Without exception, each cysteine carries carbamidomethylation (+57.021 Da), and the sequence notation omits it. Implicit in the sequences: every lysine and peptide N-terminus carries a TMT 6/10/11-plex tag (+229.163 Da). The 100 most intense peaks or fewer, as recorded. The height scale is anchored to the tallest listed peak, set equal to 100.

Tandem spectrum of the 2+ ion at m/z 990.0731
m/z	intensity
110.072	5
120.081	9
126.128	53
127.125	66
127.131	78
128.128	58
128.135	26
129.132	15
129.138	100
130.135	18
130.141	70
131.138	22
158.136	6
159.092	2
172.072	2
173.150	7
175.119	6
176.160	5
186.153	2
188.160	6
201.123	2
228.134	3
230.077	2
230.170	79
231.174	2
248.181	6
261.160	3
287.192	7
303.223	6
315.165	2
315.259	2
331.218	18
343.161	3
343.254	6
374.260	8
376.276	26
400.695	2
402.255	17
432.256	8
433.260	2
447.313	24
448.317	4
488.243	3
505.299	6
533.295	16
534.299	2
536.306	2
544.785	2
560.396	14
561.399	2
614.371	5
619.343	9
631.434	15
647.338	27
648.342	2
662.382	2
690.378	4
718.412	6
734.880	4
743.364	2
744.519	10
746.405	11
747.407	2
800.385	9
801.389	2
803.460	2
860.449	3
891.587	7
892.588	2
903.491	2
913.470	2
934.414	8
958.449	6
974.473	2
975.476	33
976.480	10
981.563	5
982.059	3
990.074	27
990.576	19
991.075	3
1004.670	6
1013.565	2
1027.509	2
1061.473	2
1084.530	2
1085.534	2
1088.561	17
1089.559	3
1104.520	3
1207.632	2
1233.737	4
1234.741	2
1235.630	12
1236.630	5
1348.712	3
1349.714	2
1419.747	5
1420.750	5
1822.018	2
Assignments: 376.28 y1+ | 447.31 y2+ | 560.40 y3+ | 631.43 y4+ | 744.52 y5+ | 891.59 y6+ | 1004.67 y7+ | 1233.74 y9+ | 331.22 b1+ | 402.26 b2+ | 533.30 b3+ | 647.34 b4+ | 746.41 b5+ | 860.45 b6+ | 975.48 b7+ | 1088.56 b8+ | 1235.63 b9+ | 1348.71 b10+ | 1419.75 b11+ | 958.45 b7-NH3+ | 303.22 a1+ | 374.26 a2+ | 505.30 a3+ | 619.34 a4+ | 718.41 a5+ | 1207.63 a9+ | 981.56 prec-NH3++ | 990.07 prec++ | 230.08 internal ND | 261.16 internal LF | 343.16 internal NDL | 120.08 immonium F | 230.17 whole tag | 126.13 reporter | 127.13 reporter | 127.13 reporter | 128.13 reporter | 128.14 reporter | 129.13 reporter | 129.14 reporter | 130.14 reporter | 130.14 reporter | 131.14 reporter | 231.17 whole tag M+1 | 448.32 y2+ M+1 | 534.30 b3+ M+1 | 561.40 y3+ M+1 | 648.34 b4+ M+1 | 747.41 b5+ M+1 | 892.59 y6+ M+1 | 976.48 b7+ M+1 | 982.06 prec-NH3++ M+1 | 990.58 prec++ M+1 | 991.08 prec++ M+2 | 1089.56 b8+ M+1 | 1234.74 y9+ M+1 | 1236.63 b9+ M+1 | 1349.71 b10+ M+1 | 1420.75 b11+ M+1
Candidate: TAMNVNDLFLAIAK
How sure: almost certain, 99%
Precursor error: -0.5 ppm | Cleavages seen: 13 of 13 | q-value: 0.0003 | Protein's organism: Mus musculus | Neutral mass: 1978.132 Da | Residues the ladder does not order: none

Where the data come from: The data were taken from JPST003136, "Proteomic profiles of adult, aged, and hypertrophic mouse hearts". Sample origin: Mus musculus. Experimental condition: strain: C57BL/6J; material: heart left ventricle. Enzyme used for proteolysis: trypsin. Run on Q Exactive, fragmented with HCD.